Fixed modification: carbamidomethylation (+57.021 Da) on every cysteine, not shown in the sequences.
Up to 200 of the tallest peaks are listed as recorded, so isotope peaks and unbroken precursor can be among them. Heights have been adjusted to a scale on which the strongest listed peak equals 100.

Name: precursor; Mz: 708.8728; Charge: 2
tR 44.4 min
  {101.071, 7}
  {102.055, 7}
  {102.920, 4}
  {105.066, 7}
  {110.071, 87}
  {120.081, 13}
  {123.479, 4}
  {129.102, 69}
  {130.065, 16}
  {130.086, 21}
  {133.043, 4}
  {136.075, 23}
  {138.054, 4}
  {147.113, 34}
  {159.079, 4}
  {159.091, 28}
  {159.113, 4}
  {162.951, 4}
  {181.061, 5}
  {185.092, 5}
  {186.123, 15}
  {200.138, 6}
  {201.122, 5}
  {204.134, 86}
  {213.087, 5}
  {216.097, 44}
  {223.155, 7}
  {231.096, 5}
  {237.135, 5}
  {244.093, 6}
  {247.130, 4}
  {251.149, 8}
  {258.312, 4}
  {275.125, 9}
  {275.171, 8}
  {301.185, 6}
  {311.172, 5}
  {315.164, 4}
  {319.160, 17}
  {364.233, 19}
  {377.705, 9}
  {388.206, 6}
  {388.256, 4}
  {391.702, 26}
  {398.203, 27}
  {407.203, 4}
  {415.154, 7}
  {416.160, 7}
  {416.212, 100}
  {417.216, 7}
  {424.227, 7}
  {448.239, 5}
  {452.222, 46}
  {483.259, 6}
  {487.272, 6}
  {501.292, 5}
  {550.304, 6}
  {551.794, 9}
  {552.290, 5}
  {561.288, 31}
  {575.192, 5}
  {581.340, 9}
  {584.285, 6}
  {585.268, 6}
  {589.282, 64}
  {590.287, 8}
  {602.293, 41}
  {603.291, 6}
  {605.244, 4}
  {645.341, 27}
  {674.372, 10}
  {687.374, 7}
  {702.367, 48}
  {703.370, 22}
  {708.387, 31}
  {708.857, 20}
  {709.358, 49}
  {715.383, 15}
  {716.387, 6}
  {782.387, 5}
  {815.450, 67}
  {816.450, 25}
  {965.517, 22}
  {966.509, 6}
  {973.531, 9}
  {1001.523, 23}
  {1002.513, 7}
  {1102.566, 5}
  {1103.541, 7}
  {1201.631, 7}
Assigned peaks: 101.071 Q immonium | 110.071 H immonium | 129.102 y1-18 | 130.086 y1-17 | 147.113 y1 | 159.091 W immonium | 185.092 int. PD-28 | 186.123 y2-18 | 204.134 y2 | 213.087 int. PD | 216.097 b2 | 223.155 int. HI-28 | 237.135 int. VH | 247.130 int. HH-28 | 251.149 int. HI | 275.125 int. HH | 315.164 b3 | 319.160 y3 | 364.233 int. HII | 388.206 int. HHI | 398.203 y4-18 | 416.212 y4 | 417.216 y4 13C | 424.227 a4 | 452.222 b4 | 483.259 y8^2+ | 487.272 int. VHHI | 501.292 int. HHII | 551.794 y9^2+ | 561.288 a5 | 584.285 y5-18 | 585.268 y5-17 | 589.282 b5 | 590.287 b5 13C | 602.293 y5 | 603.291 y5 13C | 674.372 a6 | 702.367 b6 | 703.370 b6 13C | 715.383 y6 | 716.387 y6 13C | 815.450 b7 | 816.450 b7 13C | 965.517 y8 | 973.531 a8 | 1001.523 b8 | 1102.566 y9 | 1201.631 y10
Interpretation: SQVHHIIWPDGK
ID confidence: 99%
Competing matches: nothing close
Formula: C65H97N19O17
Theoretical neutral mass: 1415.7310 Da
Precursor error: +0.0 ppm
Intensity explained: 74%
Cleavages seen: 10 of 11
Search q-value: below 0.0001
Organism: Mytilus edulis

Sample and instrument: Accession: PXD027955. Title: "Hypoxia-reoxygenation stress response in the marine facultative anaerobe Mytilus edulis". Sample origin: Mytilus edulis. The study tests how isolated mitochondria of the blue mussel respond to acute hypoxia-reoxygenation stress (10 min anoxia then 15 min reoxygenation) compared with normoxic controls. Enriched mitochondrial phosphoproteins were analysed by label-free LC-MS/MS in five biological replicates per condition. Digest: trypsin. Acquisition instrument: Q Exactive.